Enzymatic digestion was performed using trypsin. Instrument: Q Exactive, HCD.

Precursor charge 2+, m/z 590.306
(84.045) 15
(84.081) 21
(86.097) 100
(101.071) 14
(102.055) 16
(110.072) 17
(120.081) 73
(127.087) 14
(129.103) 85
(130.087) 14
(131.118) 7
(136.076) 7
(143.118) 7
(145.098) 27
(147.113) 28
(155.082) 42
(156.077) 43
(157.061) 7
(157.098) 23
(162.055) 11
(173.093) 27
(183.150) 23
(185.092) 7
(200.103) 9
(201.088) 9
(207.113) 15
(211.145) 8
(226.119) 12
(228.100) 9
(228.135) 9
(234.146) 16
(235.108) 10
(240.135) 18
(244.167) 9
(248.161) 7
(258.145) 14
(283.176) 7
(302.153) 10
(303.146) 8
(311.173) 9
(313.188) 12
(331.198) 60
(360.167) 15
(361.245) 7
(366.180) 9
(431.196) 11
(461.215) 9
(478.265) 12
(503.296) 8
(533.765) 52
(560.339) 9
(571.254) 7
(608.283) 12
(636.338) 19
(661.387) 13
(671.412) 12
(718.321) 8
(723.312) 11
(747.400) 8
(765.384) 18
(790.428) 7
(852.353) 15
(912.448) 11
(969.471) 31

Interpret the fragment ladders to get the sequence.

Converting the precursor at m/z 590.306 (2+) to neutral mass gives 1178.597 Da.

y ions, from the C-terminus, starting at water plus a proton (19.018):
y1 147.113: +128.095 = K
y2 234.146: +87.033 = S
y3 331.198: +97.052 = P
y4 478.265: +147.067 = F
y6 636.338: +158.073 = a gap that may be A + S, or G + T (this step gives no order)
y7 765.384: +129.046 = E
y8 912.448: +147.064 = F
y9 969.471: +57.023 = G
From the last y ion to the intact peptide (MH+): 210.13 = a gap that may be L/I + P (this step gives no order)

Sequence with mass gaps: <210.13>GFE<158.073>FPSK.

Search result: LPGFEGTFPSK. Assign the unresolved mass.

210.13 Da is LP, whose residues add up to 210.137.
158.073 Da is GT, whose residues add up to 158.069.
The whole peptide comes to 1178.597 Da, against 1178.597 measured.

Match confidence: 0.99
Interpreted peaks:
84.045 → Imm-E-H2O
84.081 → Imm-K-NH3
86.097 → Imm-L/I
102.055 → Imm-E
120.081 → Imm-F
127.087 → internal-PG-CO
129.103 → y1-H2O
130.087 → y1-NH3
147.113 → y1
155.082 → internal-PG
157.098 → internal-PS-CO
183.150 → a2
185.092 → internal-PS
211.145 → b2
234.146 → y2
302.153 → internal-PGF
313.188 → y3-H2O
331.198 → y3
431.196 → internal-PGFE
478.265 → y4
533.765 → y10^2+
636.338 → y6
765.384 → y7
912.448 → y8
969.471 → y9